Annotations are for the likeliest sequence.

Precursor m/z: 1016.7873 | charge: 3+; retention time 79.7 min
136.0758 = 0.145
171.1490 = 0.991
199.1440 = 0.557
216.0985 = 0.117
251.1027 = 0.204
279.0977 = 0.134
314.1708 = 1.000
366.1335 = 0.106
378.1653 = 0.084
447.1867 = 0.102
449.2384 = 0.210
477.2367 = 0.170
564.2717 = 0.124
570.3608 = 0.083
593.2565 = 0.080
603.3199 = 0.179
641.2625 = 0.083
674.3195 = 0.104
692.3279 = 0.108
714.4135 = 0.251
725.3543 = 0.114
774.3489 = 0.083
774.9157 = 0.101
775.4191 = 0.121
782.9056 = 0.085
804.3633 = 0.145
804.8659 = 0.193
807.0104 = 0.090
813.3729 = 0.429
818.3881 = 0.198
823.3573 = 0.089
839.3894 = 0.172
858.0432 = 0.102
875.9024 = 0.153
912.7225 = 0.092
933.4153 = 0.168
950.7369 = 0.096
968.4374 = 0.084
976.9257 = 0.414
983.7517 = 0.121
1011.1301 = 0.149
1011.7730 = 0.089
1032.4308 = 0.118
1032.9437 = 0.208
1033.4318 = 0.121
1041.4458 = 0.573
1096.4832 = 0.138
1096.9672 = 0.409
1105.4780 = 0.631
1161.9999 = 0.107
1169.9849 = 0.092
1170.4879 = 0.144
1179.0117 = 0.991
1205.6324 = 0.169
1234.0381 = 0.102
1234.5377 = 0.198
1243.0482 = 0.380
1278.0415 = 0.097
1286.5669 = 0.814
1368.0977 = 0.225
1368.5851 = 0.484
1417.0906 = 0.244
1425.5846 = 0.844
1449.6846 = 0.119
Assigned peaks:
* 570.3608 = y5
* 714.4135 = y7 +SG
* 1205.6324 = y11
* 603.3199 = y11++
* 1449.6846 = y13 +ED
* 725.3543 = y13++
* 818.3881 = y15++ +AD
* 875.9024 = y16++ +D
* 933.4153 = y17++ +D
* 976.9257 = y18++ +S
* 1041.4458 = y19++ +E
* 1105.4780 = y20++ +Q
* 1179.0117 = y21++ +F
* 1243.0482 = y22++ +Q
* 1286.5669 = y23++ +S
* 1368.0977 = y24++ +Y
* 1425.5846 = y25++ +D
* 950.7369 = y25+++
* 199.1440 = b2 +VV
* 314.1708 = b3 +D
* 477.2367 = b4 +Y
* 564.2717 = b5 +S
* 692.3279 = b6 +Q
* 839.3894 = b7 +F
* 1096.4832 = b9 +QE
* 774.3489 = y14-NH3++
* 1032.4308 = y19-H2O++
* 1032.9437 = y19-NH3++
* 1096.9672 = y20-NH3++
* 1170.4879 = y21-NH3++
* 1234.0381 = y22-H2O++
* 1234.5377 = y22-NH3++
* 1278.0415 = y23-NH3++
* 1417.0906 = y25-NH3++
* 674.3195 = b6-H2O
* 171.1490 = a2
* 449.2384 = a4
* 216.0985 = SQ internal
* 251.1027 = YS internal
* 279.0977 = DY internal
* 378.1653 = VDY internal
* 136.0758 = Y immonium
Top hit: VVDYSQFQESDDADEDYGRDSGPPTKK [high]
PTMs: none | Chemical formula: C129H190N34O52 | Calculated mass: 3047.3268 Da | Mass error: +4.3 ppm | Backbone bonds with an ion: 15 of 26 | Organism: Homo sapiens | Order not shown by the fragments: A13-D14, E15-D16, Y17-D20, S21-G22, P23-K27

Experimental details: Species sampled: Homo sapiens. Experimental condition: material: prostate tissue, FFPE radical prostatectomy; extract: whole cell protein extract, FASP digest; method: super-SILAC spike-in, SAX fractionation, Q Exactive. The proteins underwent trypsin digestion. Fragmentation | HCD.